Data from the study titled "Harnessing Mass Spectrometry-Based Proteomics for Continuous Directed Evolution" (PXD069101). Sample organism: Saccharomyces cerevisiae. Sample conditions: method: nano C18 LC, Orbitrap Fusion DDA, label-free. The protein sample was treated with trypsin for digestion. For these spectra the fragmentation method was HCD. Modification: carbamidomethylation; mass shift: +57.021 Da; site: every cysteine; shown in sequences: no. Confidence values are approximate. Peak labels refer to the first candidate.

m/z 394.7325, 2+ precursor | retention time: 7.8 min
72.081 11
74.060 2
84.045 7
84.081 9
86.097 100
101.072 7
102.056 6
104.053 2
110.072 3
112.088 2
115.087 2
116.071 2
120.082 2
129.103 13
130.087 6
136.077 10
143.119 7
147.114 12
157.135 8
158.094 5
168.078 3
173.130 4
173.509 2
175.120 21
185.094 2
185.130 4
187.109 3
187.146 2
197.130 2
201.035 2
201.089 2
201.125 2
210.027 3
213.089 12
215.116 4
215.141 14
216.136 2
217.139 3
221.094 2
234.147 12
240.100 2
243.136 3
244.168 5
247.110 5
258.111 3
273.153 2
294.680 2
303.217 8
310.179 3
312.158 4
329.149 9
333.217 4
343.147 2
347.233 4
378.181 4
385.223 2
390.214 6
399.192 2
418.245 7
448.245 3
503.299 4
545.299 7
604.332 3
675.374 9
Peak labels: y1 +K (147.114), y2 +S (234.147), y3 +I (347.233), y5 +EQ (604.332), y6 +A (675.374), b2 +IA (185.130), y1-18 (129.103), y1-17 (130.087), y2-18 (216.136), a2 (157.135), internal AEQ (329.149), immonium E-18 (84.045), immonium K-17 (84.081), immonium L/I (86.097), immonium Q (101.072), immonium E (102.056)
Interpretation: IAEQISK (confidence 60%) / LAEQISK (confidence 35%)
I/L variants: identical fragment masses.